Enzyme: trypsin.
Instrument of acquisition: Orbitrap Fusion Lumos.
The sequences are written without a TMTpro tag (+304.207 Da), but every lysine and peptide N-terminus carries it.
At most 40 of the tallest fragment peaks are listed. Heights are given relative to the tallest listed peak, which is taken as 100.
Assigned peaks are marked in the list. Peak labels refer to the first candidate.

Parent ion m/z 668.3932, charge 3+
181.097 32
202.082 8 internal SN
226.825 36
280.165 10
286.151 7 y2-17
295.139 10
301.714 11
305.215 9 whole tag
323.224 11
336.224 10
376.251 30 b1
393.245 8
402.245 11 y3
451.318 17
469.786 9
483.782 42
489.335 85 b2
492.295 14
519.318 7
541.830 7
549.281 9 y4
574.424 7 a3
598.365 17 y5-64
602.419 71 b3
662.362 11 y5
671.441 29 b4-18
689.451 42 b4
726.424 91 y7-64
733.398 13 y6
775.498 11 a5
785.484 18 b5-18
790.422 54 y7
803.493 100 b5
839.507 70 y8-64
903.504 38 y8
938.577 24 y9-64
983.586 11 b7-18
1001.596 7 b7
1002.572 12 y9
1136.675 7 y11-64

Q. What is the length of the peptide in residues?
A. Length: 16 residues.

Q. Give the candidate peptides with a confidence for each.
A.
1. ALISNPTVIGAIM[+15.9949]VQR - 0.99

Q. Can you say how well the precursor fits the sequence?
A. +0.4 ppm, based on a calculated m/z of 668.3929.

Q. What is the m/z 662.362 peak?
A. m/z 662.362 is labelled y5, which refers to the last 5 residues (IMVQR), charge 1+.